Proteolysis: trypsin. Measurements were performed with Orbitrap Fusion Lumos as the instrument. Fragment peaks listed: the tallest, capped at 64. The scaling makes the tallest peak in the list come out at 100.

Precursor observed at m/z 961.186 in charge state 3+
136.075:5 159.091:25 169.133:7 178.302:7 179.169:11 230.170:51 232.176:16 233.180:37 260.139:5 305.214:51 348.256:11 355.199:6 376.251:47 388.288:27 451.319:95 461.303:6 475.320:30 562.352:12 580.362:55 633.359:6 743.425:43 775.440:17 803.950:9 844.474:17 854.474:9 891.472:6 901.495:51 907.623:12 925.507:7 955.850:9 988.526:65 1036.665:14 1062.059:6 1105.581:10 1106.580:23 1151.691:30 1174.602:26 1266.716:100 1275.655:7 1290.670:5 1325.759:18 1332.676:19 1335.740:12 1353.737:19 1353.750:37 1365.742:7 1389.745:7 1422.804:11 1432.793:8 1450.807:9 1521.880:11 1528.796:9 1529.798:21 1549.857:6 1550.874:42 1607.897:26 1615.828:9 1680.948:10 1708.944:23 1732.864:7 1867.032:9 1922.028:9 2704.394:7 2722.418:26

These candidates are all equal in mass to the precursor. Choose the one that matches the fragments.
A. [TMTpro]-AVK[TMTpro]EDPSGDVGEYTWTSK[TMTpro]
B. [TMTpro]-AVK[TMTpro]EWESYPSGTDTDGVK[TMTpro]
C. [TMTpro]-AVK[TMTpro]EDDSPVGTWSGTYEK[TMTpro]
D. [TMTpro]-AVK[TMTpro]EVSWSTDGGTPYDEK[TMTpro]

C, that is, [TMTpro]-AVK[TMTpro]EDDSPVGTWSGTYEK[TMTpro]. The b and y ions that match come to 8 for A, 5 for B, 22 for C and 6 for D.

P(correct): 0.99
Peaks accounted for: 451.32 is y1; 580.36 is y2; 743.43 is y3; 844.47 is y4; 901.50 is y5; 988.53 is y6; 1174.60 is y7; 1275.66 is y8; 1332.68 is y9; 1528.80 is y11; 1615.83 is y12; 376.25 is b1; 475.32 is b2; 907.62 is b3; 1036.67 is b4; 1151.69 is b5; 1266.72 is b6; 1353.75 is b7; 1450.81 is b8; 775.44 is b9^2; 803.95 is b10^2; 854.47 is b11^2; 562.35 is y2-18; 1335.74 is b7-18; 1432.79 is b8-18; 348.26 is a1; 1325.76 is a7; 1422.80 is a8; 355.20 is PVGT internal; 136.08 is immonium Y; 159.09 is immonium W; 305.21 is cleaved tag